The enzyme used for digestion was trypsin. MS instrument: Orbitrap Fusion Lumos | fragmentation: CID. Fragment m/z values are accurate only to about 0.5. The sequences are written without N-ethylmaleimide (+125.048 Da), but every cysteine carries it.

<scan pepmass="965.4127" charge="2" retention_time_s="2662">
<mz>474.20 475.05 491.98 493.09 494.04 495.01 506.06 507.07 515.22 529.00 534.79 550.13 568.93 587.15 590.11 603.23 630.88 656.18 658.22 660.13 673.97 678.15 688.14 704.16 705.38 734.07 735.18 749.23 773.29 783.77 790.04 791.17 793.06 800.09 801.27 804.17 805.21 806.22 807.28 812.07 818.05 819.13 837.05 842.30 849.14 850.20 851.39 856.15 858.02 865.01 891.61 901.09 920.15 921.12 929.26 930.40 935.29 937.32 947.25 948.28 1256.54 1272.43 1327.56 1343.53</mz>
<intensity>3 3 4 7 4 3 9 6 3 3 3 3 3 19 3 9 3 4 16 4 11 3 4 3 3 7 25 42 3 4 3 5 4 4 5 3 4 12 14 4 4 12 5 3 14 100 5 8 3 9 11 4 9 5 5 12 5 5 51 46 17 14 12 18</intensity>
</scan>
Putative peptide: DGETAEAPAETAEAPAEAAE (confidence 90%)
Chemical formula: C78H120N20O37
Precursor error: -0.8 ppm
Bonds covered: 6 of 19
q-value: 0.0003
Stretches of unproven order: D1-A5, P8-A9, E10-E13, P15-E20
Matched peaks: {"y6": 587.15, "y7": 658.22, "y13": 1256.54, "y14": 1327.56, "b5": 474.20, "b6": 603.23, "b9": 842.30, "b13": 1272.43, "b14": 1343.53, "b7-H2O": 656.18}